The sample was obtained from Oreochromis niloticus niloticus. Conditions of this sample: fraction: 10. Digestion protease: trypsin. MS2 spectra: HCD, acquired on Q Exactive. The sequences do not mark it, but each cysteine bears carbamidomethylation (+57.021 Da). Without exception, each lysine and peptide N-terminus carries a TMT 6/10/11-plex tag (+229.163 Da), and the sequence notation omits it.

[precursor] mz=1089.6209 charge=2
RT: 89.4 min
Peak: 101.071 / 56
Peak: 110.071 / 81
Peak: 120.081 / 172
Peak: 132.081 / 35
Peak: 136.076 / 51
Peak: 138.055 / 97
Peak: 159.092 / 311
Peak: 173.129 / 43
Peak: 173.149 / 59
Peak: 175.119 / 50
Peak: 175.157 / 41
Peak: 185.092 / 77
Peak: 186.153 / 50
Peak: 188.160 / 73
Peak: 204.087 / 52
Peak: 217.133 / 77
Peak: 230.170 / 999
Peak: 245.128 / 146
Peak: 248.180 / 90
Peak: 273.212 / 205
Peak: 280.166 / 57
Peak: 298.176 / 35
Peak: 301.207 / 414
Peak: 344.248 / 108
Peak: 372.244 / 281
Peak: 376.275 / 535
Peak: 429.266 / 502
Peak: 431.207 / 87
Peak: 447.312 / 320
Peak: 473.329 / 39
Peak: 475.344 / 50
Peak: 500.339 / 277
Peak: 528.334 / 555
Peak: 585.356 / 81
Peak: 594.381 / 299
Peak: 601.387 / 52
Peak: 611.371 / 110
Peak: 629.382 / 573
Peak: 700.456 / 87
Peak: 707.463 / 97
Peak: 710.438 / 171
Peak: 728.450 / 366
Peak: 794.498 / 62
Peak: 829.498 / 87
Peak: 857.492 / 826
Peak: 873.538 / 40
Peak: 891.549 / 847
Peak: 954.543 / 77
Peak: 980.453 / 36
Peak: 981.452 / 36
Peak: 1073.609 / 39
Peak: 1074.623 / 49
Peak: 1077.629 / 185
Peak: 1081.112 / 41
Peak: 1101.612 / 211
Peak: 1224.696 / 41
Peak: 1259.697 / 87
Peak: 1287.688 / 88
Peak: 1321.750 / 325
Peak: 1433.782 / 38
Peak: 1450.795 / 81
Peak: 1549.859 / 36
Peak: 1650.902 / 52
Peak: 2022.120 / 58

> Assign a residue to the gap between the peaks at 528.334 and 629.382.
The residue mass of threonine (T) is 101.048, which matches the gap of 101.048.

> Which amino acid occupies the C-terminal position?
Lysine [K].

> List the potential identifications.
AAGVTVEPFWPSLFAK
Match probability: 0.99

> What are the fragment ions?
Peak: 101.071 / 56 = ?
Peak: 110.071 / 81 = ?
Peak: 120.081 / 172 = Imm-F
Peak: 132.081 / 35 = ?
Peak: 136.076 / 51 = ?
Peak: 138.055 / 97 = ?
Peak: 159.092 / 311 = Imm-W
Peak: 173.129 / 43 = ?
Peak: 173.149 / 59 = ?
Peak: 175.119 / 50 = ?
Peak: 175.157 / 41 = ?
Peak: 185.092 / 77 = internal-PS
Peak: 186.153 / 50 = ?
Peak: 188.160 / 73 = ?
Peak: 204.087 / 52 = ?
Peak: 217.133 / 77 = internal-PF-CO
Peak: 230.170 / 999 = intact tag
Peak: 245.128 / 146 = internal-PF
Peak: 248.180 / 90 = ?
Peak: 273.212 / 205 = a1
Peak: 280.166 / 57 = internal-PSL-H2O
Peak: 298.176 / 35 = internal-PSL
Peak: 301.207 / 414 = b1
Peak: 344.248 / 108 = a2
Peak: 372.244 / 281 = b2
Peak: 376.275 / 535 = y1
Peak: 429.266 / 502 = b3
Peak: 431.207 / 87 = internal-PFW
Peak: 447.312 / 320 = y2
Peak: 473.329 / 39 = ?
Peak: 475.344 / 50 = ?
Peak: 500.339 / 277 = a4
Peak: 528.334 / 555 = b4
Peak: 585.356 / 81 = ?
Peak: 594.381 / 299 = y3
Peak: 601.387 / 52 = a5
Peak: 611.371 / 110 = b5-H2O
Peak: 629.382 / 573 = b5
Peak: 700.456 / 87 = a6
Peak: 707.463 / 97 = y4
Peak: 710.438 / 171 = b6-H2O
Peak: 728.450 / 366 = b6
Peak: 794.498 / 62 = y5
Peak: 829.498 / 87 = a7
Peak: 857.492 / 826 = b7
Peak: 873.538 / 40 = y6-H2O
Peak: 891.549 / 847 = y6
Peak: 954.543 / 77 = b8
Peak: 980.453 / 36 = ?
Peak: 981.452 / 36 = ?
Peak: 1073.609 / 39 = ?
Peak: 1074.623 / 49 = ?
Peak: 1077.629 / 185 = y7
Peak: 1081.112 / 41 = prec-NH3^2
Peak: 1101.612 / 211 = b9
Peak: 1224.696 / 41 = y8
Peak: 1259.697 / 87 = a10
Peak: 1287.688 / 88 = b10
Peak: 1321.750 / 325 = y9
Peak: 1433.782 / 38 = ?
Peak: 1450.795 / 81 = y10
Peak: 1549.859 / 36 = y11
Peak: 1650.902 / 52 = y12
Peak: 2022.120 / 58 = ?

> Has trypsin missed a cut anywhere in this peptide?
No site was missed.

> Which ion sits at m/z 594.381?
The signal at m/z 594.381 is annotated y3: the last 3 residues (FAK), charge 1+.